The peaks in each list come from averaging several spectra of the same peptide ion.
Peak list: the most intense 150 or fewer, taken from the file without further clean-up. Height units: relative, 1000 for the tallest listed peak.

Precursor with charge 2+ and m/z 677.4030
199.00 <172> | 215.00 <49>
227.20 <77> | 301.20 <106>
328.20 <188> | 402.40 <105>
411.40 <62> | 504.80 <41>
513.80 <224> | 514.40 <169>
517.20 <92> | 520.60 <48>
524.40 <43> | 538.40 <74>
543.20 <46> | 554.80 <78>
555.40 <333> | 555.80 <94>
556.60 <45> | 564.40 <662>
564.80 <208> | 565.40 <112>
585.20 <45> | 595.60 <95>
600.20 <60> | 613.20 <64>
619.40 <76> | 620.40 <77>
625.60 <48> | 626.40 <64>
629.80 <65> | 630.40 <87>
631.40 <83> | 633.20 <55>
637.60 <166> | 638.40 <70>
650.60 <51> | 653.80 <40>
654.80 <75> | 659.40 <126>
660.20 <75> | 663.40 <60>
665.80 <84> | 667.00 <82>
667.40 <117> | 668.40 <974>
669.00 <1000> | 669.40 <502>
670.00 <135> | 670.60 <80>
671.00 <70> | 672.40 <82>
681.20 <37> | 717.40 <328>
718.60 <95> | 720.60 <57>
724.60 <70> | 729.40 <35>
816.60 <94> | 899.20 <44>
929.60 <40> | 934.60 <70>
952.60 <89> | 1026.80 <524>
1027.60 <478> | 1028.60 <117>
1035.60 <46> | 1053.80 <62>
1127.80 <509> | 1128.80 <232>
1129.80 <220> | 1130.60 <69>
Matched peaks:
m/z 227.20: b2
m/z 301.20: y3
m/z 328.20: b3
m/z 402.40: y4
m/z 513.80: y10 2+
m/z 517.20: y5
m/z 520.60: b5-H2O
m/z 538.40: b5
m/z 564.40: y11 2+
m/z 630.40: y6
m/z 637.60: b6
m/z 638.40: b6 isotope
m/z 668.40: prec-H2O 2+
m/z 717.40: y7
m/z 718.60: y7 isotope
m/z 724.60: b7
m/z 816.60: y8
m/z 929.60: y9
m/z 934.60: b9-H2O
m/z 952.60: b9
m/z 1026.80: y10
m/z 1053.80: b10
m/z 1127.80: y11
m/z 1128.80: y11 isotope
Sequence: IITPLVSLDTPGK 0.99
PTMs: none; Chemical formula: C62H108N14O19; Theoretical neutral mass: 1352.7915 Da

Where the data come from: The sample comes from Danio rerio. MS2 fragmentation method: CID. Expect fragment mass errors of up to 0.5 m/z.